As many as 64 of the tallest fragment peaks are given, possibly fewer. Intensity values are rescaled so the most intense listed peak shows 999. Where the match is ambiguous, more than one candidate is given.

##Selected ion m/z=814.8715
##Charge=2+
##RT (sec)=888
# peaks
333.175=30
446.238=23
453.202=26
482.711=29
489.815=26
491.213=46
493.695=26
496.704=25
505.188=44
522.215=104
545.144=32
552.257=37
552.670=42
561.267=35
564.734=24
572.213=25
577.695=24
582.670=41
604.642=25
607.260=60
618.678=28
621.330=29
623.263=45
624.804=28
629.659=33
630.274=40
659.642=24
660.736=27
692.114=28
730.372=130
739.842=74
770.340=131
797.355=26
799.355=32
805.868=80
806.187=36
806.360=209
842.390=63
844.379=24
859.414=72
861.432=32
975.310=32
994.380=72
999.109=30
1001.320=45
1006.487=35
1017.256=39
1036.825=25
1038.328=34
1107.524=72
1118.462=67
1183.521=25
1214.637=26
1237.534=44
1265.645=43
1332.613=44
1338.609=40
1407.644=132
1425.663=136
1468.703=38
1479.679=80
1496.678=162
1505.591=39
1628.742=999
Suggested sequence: TKSENGLEFTSSGSAN
Reliability: 99%
Lower-ranked matches: none
Molecular formula: C66H105N19O29 | Mass error: -2.5 ppm | Share of listed intensity explained: 63% | Bonds covered: 8 of 15 | From protein: Non-selective voltage-gated ion channel VDAC1 (VDAC1, P21796) | Organism: Homo sapiens | Cleavage: one end was not made by the enzyme | Residues whose order the peaks leave open: T1-E4, N5-L7, S11-G13
Peak identities: y(6) = 522.22, y(7) = 623.26, y(8) = 770.34, y(12) = 1183.52, b(7) = 730.37, b(8) = 859.41, b(9) = 1006.49, b(10) = 1107.52, b(13) = 1338.61, b(14) = 1425.66, b(15) = 1496.68, y(6)-17 = 505.19, b(8)-17 = 842.39, b(14)-18 = 1407.64, b(15)-17 = 1479.68, b(15)-18^2 = 739.84, parent-18^2 = 805.87, parent-17^2 = 806.36, parent = 1628.74

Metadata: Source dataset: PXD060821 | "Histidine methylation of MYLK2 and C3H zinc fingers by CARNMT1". The study covers Caenorhabditis elegans and Homo sapiens. Experimental condition: strain: Flp-In T-REx 293 (HEK293-derived). enzyme=trypsin. Data were collected on timsTOF Pro.